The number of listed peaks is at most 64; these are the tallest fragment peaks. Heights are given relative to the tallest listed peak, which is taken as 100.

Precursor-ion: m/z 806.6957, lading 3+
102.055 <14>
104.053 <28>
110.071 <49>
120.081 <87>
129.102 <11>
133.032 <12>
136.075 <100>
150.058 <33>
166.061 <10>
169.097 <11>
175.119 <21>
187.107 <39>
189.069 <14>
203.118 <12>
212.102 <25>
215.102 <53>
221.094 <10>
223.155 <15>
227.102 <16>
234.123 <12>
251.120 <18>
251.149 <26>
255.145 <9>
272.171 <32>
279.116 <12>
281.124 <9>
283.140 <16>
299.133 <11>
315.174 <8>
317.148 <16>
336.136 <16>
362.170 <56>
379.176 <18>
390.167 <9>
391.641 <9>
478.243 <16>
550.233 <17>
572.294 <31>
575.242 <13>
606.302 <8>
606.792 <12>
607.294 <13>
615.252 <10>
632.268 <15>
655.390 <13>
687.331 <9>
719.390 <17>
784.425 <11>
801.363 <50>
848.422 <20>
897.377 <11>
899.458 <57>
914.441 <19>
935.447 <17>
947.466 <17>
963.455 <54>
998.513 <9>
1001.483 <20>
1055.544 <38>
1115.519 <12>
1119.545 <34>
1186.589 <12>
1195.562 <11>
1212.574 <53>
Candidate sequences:
#1 MGIDTNPANYEPNSINDNWPR, very strong, 99%
Modified residues: none; Elemental formula: C103H152N30O36S; Calculated monoisotopic mass: 2417.0706 Da; Matched intensity: 37%; Neutral mass: 2417.065 Da
Peak identities: {"y1": 175.119, "y2": 272.171, "y4": 572.294, "y5": 687.331, "y6": 801.363, "y7": 914.441, "y8": 1001.483, "y9": 1115.519, "y10": 1212.574, "y10 2+": 606.792, "b2": 189.069, "b6": 632.268, "y2-NH3": 255.145, "y10-NH3": 1195.562, "b6-NH3": 615.252, "b9-NH3": 897.377, "PNS-H2O internal": 281.124, "NPA internal": 283.140, "PNS internal": 299.133, "YEP internal": 390.167, "PANYE internal": 575.242, "immonium E": 102.055, "immonium M": 104.053, "immonium Y": 136.075, "y10 2+ isotope": 607.294}

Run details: The sample was digested using trypsin. Precursors were fragmented using HCD; instrument: Q Exactive HF.